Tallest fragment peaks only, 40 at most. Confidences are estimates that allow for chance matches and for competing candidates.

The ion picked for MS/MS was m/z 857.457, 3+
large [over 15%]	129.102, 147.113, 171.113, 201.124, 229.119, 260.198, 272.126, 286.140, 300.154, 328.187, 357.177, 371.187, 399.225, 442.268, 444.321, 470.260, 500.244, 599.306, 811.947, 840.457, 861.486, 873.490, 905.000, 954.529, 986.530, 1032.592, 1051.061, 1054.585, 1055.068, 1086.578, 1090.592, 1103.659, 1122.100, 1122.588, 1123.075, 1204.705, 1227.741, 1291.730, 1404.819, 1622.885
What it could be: {"LDVAAEYSVSMLSTAM(ox)ALKEALIK": "very high"}
Modifications: oxidation on M16
Formula: C113H192N26O37S2
Calculated mass: 2569.3383 Da
Explained intensity: 79%
Backbone bonds with an ion: 15 of 23
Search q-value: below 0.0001
Source protein: Methyl-coenzyme M reductase subunit beta (mcrB, Q6LWZ9)
Protein positions: 121-144
Fragment annotation: b2 (229.119), b3 (328.187), y18++ (986.530), y20++ (1086.578), y17++ (905.000), y12 (1291.730), y15++ (811.947), y21++ (1122.100), y19++ (1051.061), b4 (399.225), internal-DVA (286.140), y16++ (861.486), a2 (201.124), internal-DVAA (357.177), y13 (1404.819), y1-H2O (129.102), y11 (1204.705), y2 (260.198), y1 (147.113), y15 (1622.885), y12-CH4SO (1227.741), b5 (470.260), y10 (1103.659), internal-VA (171.113), b6 (599.306), internal-AAE (272.126), y4 (444.321), y18-CH4SO++ (954.529), a5 (442.268)

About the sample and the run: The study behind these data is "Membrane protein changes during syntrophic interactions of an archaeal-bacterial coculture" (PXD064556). Species listed for the study: Nitratidesulfovibrio vulgaris str. Hildenborough and Methanococcus maripaludis S2. Sample details: treatment: monoculture; material: whole cells; medium: CCMA medium, anaerobic, 37 °C; time: stationary phase. Peptides were generated by digestion with trypsin. Peptides were fragmented with HCD and the spectra were recorded on Orbitrap Exploris 480.